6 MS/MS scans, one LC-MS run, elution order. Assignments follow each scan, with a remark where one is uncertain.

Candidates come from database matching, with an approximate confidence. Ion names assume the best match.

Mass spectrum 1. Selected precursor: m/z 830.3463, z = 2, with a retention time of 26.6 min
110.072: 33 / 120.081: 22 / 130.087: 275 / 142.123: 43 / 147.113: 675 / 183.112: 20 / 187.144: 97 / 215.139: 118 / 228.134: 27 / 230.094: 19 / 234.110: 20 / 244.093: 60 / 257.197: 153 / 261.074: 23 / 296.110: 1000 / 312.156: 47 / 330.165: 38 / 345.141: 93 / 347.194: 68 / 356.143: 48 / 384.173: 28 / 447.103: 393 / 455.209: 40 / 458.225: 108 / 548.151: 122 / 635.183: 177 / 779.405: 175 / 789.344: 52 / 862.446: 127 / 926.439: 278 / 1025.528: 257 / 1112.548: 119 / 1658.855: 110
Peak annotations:
mz,ion
147.113,y1 +K
296.110,y2 +C(mmts)
447.103,y3 +C(triox)
548.151,y4 +T
635.183,y5 +S
215.139,b2 +IT
330.165,b3 +D
458.225,b4 +Q
779.405,b7 +IAH
926.439,b8 +M(ox)
1112.548,b10 +VS
130.087,y1-NH3
312.156,b3-H2O
862.446,b8-CH4SO
455.209,b8-NH3²⁺
187.144,a2
244.093,internal-DQ
345.141,internal-TDQ
384.173,internal-HM(ox)V
110.072,imm(H)
Interpretation: ITDQIAHM(ox)VSTC(triox)C(mmts)K
Match confidence: highly likely
Lower-ranked matches: none
PTMs: oxidation on M8, trioxidation on C12 and methylthio (MMTS) blocking on C13 | Formula: C64H110N18O25S4 | Error: +0.5 ppm | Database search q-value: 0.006

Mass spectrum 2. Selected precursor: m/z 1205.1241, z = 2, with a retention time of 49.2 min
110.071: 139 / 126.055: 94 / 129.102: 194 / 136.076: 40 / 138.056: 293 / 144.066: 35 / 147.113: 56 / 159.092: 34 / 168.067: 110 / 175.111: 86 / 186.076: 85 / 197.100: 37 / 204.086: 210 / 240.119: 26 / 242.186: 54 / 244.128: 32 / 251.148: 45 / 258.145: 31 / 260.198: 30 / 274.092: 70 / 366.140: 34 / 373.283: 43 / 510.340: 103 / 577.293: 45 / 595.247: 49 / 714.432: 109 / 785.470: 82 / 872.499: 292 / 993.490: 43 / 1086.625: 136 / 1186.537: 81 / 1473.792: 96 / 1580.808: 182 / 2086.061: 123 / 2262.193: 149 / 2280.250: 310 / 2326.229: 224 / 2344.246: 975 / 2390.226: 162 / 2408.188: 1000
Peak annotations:
mz,ion
147.113,y1 +K
260.198,y2 +L
373.283,y3 +L
510.340,y4 +H
714.432,y6 +GF
785.470,y7 +A
872.499,y8 +S
1086.625,y10 +TI
129.102,y1-H2O
242.186,y2-H2O
110.071,imm(H)
Interpretation: QKTTMTNEQLM(ox)TISAGFHLLK isolated at M+1
Match confidence: about even
Lower-ranked matches: QKTTM(ox)TNEQLMTISAGFHLLK isolated at M+1 (about even)
The doubt is over which residue is modified.
Protein: Serum albumin 2 (EOD39_11471, A0A662YVA5)

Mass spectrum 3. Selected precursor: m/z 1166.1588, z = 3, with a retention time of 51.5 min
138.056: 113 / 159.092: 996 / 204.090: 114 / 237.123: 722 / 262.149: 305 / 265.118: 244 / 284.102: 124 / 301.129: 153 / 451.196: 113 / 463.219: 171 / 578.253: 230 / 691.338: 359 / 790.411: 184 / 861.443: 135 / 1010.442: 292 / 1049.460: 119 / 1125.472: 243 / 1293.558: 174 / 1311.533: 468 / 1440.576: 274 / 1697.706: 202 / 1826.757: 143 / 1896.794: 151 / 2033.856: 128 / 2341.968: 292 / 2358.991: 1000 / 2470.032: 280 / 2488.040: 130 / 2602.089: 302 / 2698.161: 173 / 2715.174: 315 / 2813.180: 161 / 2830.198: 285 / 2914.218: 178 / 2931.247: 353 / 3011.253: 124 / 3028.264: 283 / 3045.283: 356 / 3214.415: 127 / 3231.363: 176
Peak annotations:
mz,ion
262.149,y2 +SR
463.219,y4 +SN
578.253,y5 +N(deam)
691.338,y6 +L
790.411,y7 +V
861.443,y8 +A
1010.442,y9 +C(mmts)
1125.472,y10 +D
1311.533,y12 +GE
1440.576,y13 +E
1697.706,y16 +GSL
1826.757,y17 +E
265.118,b2 +TY
451.196,b3 +W
2341.968,y22-H2O
2698.161,y25-H2O
2813.180,y26-H2O
2914.218,y27-H2O
3028.264,y28-H2O
2470.032,b22-NH3
237.123,a2
301.129,internal-WN
159.092,imm(W)
Interpretation: TYWNTDLNEPNNHAEGSLEGEDC(mmts)AVLN(deam)SNSR
Match confidence: more likely than not
Lower-ranked matches: TYWNTDLNEPNNHAEGSLEGEDC(mmts)AVLNSN(deam)SR (less likely)
The doubt is over which residue is modified.
Protein: C-type lectin domain family 4 member F (EOD39_21389, A0A444UST5)

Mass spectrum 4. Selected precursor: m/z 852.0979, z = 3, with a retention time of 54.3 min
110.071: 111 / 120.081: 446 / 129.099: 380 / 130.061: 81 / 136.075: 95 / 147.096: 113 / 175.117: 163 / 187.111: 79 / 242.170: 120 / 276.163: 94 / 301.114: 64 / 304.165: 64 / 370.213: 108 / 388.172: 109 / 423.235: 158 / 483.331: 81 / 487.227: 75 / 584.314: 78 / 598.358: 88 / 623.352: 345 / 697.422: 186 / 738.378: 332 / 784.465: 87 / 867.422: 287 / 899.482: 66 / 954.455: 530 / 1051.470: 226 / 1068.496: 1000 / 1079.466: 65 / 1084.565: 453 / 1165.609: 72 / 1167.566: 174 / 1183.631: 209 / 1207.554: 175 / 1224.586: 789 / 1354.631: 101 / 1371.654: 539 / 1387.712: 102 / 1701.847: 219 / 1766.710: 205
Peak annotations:
mz,ion
175.117,y1 +R
276.163,y2 +T
423.235,y3 +F
623.352,y5 +SI
738.378,y6 +D
867.422,y7 +E
954.455,y8 +S
1068.496,y9 +N
1167.566,y10 +V
1224.586,y11 +G
1371.654,y12 +F
483.331,b4
242.170,b4²⁺
598.358,b5 +D
697.422,b6 +V
784.465,b7 +S
899.482,b8 +N(deam)
1084.565,b10 +GQ
1183.631,b11 +V
1387.712,b13 +FG
1051.470,y9-NH3
1207.554,y11-NH3
1354.631,y12-NH3
1165.609,b11-H2O
301.114,internal-N(deam)GQ
304.165,internal-VFG
120.081,imm(F)
Interpretation: LKQIDVSN(deam)GQVFGVNSEDSIFTR
Match confidence: almost certain
Lower-ranked matches: none
PTMs: deamidation on N8 | Formula: C111H176N30O39 | Error: +0.3 ppm | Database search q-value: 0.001

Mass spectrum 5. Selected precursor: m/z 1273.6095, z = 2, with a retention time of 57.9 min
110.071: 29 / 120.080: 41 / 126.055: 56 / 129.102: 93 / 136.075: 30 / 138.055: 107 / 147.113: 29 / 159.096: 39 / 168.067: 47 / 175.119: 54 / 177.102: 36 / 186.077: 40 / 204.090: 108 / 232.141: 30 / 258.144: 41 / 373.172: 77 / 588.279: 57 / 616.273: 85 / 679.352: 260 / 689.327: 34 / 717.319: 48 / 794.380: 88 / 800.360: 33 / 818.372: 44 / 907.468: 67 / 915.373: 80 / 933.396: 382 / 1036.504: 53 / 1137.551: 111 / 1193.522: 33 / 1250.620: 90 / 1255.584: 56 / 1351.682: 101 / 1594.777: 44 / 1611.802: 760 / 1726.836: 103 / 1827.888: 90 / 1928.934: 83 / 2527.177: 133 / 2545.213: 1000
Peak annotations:
mz,ion
175.119,y1 +R
232.141,y2 +G
679.352,y6
794.380,y7 +N(deam)
907.468,y8 +I
1036.504,y9 +E
1137.551,y10 +T
1250.620,y11 +L
1351.682,y12 +T
1611.802,y14 +PY
1726.836,y15 +D
1827.888,y16 +T
1928.934,y17 +T
258.144,b2 +KE
373.172,b3 +D
616.273,b5 +GW
717.319,b6 +T
818.372,b7 +T
933.396,b8 +D
1193.522,b10 +PY
1594.777,y14-NH3
800.360,b7-H2O
915.373,b8-H2O
588.279,a5
689.327,a6
136.075,imm(Y)
Interpretation: KEDGWTTDPYTLTEIN(deam)GNLYGR isolated at M+2
Match confidence: highly likely
Lower-ranked matches: none
PTMs: deamidation on N16 | Formula: C112H166N28O40

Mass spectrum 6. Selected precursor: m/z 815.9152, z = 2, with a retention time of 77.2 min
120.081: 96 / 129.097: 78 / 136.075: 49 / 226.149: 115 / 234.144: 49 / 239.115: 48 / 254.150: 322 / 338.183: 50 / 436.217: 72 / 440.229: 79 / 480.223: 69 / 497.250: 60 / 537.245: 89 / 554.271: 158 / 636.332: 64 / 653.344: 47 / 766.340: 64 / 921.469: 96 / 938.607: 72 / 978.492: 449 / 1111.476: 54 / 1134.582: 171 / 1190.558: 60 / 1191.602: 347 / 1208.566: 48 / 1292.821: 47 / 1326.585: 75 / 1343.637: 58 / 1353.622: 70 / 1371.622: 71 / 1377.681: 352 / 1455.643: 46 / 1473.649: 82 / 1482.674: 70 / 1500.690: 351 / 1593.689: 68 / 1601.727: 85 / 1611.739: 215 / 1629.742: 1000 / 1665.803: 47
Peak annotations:
mz,ion
234.144,y2 +SK
436.217,y4 +MA
636.332,y6 +SI
921.469,y9 +GID
978.492,y10 +G
1134.582,y12 +GV
1191.602,y13 +G
1377.681,y14 +W
254.150,b2 +(+26)-IN
440.229,b3 +W
497.250,b4 +G
554.271,b5 +G
653.344,b6 +V
480.223,b4-NH3
537.245,b5-NH3
Interpretation: (+26)-INWGGVGGIDSIMASK
Match confidence: more likely than not
Lower-ranked matches: none

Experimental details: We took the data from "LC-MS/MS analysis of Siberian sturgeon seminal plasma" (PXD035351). Material from Acipenser baerii was analysed. Recorded for this sample: material: seminal plasma; treatment: LH-RH injection. The digesting enzyme was trypsin. Instrument: Orbitrap Exploris 480.